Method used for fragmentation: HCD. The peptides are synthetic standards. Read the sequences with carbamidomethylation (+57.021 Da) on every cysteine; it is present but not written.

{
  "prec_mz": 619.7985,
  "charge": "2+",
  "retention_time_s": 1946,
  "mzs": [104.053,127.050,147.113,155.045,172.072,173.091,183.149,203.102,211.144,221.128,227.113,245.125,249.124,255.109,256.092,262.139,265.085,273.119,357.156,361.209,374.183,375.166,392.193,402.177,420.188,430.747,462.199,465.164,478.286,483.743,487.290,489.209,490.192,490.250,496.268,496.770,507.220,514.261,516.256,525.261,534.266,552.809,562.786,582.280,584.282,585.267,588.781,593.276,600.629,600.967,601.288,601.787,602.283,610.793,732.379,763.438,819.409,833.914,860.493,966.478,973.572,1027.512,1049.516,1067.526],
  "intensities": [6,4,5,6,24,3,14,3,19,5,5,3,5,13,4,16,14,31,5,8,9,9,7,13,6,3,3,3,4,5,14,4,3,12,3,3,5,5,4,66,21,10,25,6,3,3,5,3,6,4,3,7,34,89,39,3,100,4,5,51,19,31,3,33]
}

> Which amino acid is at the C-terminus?
Lysine, K.

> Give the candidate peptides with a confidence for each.
1. GNTFSLEEVDK (confidence 0.99)

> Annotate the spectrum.
y1 (147.113), b2-NH3 (155.045), b2 (172.072), TF-CO internal (221.128), a3 (245.125), TF internal (249.124), b3-H2O (255.109), b3-NH3 (256.092), y2 (262.139), b3 (273.119), y3 (361.209), a4 (392.193), b4-H2O (402.177), b4 (420.188), y8(2+) (483.743), b5-H2O (489.209), b5-NH3 (490.192), y4 (490.250), b5 (507.220), y9-H2O(2+) (525.261), y9(2+) (534.266), y10-H2O(2+) (582.280), y5-H2O (601.288), p-H2O(2+) (610.793), y6 (732.379), y7 (819.409), y8 (966.478), y9-H2O (1049.516), y9 (1067.526)

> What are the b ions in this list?
b2, b3, b4 and b5.